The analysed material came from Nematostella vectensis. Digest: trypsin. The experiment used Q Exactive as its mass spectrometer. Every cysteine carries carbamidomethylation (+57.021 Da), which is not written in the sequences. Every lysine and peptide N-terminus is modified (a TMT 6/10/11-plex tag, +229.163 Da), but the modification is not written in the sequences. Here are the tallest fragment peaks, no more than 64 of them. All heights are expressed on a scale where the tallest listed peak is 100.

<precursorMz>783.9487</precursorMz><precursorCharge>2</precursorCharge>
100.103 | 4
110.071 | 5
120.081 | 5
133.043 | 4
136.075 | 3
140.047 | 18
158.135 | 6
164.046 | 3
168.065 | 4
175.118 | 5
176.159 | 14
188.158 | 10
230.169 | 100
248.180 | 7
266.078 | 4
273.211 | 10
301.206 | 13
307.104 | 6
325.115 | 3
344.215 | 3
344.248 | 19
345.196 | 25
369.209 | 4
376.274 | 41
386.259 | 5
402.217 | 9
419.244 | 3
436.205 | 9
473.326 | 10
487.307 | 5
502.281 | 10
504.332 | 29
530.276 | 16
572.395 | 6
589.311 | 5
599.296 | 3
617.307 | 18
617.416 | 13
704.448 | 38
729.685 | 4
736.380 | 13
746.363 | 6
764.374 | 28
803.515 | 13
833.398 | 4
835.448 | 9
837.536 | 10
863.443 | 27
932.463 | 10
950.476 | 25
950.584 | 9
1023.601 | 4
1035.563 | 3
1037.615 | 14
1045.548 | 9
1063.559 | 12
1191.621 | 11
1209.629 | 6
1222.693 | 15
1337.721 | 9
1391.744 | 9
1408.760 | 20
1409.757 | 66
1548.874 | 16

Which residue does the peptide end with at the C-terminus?
That is lysine (K).

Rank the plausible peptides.
1. DGQSFVSIQK, 99%

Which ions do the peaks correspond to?
| m/z | ion |
|---|---|
| 376.274 | y1 |
| 504.332 | y2 |
| 617.416 | y3 |
| 704.448 | y4 |
| 803.515 | y5 |
| 950.584 | y6 |
| 1037.615 | y7 |
| 1222.693 | y9 |
| 345.196 | b1 |
| 402.217 | b2 |
| 530.276 | b3 |
| 617.307 | b4 |
| 764.374 | b5 |
| 863.443 | b6 |
| 950.476 | b7 |
| 1063.559 | b8 |
| 1191.621 | b9 |
| 487.307 | y2-NH3 |
| 599.296 | b4-H2O |
| 746.363 | b5-H2O |
| 932.463 | b7-H2O |
| 1045.548 | b8-H2O |
| 502.281 | a3 |
| 589.311 | a4 |
| 736.380 | a5 |
| 835.448 | a6 |
| 1035.563 | a8 |
| 120.081 | immonium F |
| 230.169 | cleaved tag |